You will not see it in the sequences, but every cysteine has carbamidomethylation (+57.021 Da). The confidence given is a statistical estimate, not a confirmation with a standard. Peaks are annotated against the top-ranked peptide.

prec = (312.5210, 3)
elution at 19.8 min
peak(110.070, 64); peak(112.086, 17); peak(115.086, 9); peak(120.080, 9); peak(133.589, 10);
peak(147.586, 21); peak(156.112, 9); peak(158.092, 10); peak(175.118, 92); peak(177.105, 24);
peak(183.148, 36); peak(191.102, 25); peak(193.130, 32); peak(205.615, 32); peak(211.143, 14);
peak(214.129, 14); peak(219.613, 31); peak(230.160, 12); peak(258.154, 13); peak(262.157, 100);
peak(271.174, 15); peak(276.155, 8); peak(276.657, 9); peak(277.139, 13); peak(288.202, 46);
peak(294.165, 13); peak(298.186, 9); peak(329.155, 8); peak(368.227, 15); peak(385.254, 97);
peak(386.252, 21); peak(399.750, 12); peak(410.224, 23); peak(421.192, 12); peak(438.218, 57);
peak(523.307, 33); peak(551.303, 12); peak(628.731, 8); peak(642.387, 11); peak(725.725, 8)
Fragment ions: 175.118 y1; 288.202 y2; 385.254 y3; 193.130 y3²⁺; 642.387 y6; 399.750 y7²⁺; 294.165 b2; 147.586 b2²⁺; 191.102 b3²⁺; 438.218 b4; 219.613 b4²⁺; 551.303 b5; 276.155 b5²⁺; 158.092 y1-NH3; 271.174 y2-NH3; 368.227 y3-NH3; 277.139 b2-NH3; 421.192 b4-NH3; 410.224 a4; 523.307 a5; 183.148 int. LP-CO; 211.143 int. LP; 110.070 imm(H); 112.086 imm(R-NH3)
First choice: HRSGLPLR (99%)
Error: -5.2 ppm; Matched intensity: 71%; Backbone bonds with an ion: 7 of 7; Species: Flavobacterium johnsoniae; Order not fixed by the main ion series: none

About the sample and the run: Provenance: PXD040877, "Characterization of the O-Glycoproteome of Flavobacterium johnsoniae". Organism(s): Flavobacterium johnsoniae UW101. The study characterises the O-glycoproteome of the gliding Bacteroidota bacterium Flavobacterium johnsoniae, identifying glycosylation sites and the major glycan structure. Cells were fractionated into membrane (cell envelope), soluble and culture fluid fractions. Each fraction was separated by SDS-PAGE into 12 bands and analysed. Recorded for this sample: strain: UW101; material: soluble fraction; extract: SDS-PAGE gel bands, trypsin digest. Proteolytic enzyme: trypsin. Data acquired on Orbitrap Fusion Lumos.